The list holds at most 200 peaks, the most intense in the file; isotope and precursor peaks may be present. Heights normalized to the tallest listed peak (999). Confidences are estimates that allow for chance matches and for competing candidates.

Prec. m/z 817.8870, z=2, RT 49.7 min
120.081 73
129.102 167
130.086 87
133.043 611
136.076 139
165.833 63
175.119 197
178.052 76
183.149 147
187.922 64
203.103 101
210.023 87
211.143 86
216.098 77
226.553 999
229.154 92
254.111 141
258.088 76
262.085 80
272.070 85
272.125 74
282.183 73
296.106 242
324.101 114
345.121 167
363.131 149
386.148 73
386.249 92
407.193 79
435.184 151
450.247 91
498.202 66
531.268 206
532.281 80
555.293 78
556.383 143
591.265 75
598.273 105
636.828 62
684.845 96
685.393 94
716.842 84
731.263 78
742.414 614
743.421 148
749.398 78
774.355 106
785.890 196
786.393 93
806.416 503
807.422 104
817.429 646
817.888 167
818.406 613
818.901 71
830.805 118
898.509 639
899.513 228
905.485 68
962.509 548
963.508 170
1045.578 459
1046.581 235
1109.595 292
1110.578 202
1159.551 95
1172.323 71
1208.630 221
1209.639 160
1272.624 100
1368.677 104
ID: TTC(cam)YFGVGAIDKM(ox)R (very strong, 99%)
PTMs: carbamidomethylation on C3 and oxidation on M13; Molecular formula: C70H111N19O22S2; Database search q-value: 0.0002; Observed mass: 1633.759 Da
Assigned peaks:
120.081	imm. F
133.043	imm. C(cam)
136.076	imm. Y
175.119	y1
203.103	b2
345.121	b3-18
363.131	b3
386.249	y3-64
450.247	y3
555.293	y10^2
636.828	y11^2
684.845	y12-64^2
716.842	y12^2
749.398	y6
785.890	parent-64^2
786.393	parent-64^2+i
806.416	y7
807.422	y7+i
817.888	parent^2
898.509	y9-64
899.513	y9-64+i
905.485	y8
962.509	y9
963.508	y9+i
1045.578	y10-64
1046.581	y10-64+i
1109.595	y10
1272.624	y11
1368.677	y12-64

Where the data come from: The sample was sourced from Fervidobacterium pennivorans DSM 9078. Sample conditions: strain: DSM 9078; genome: CP003260. enzyme=trypsin. Source instrument: Orbitrap Exploris 480.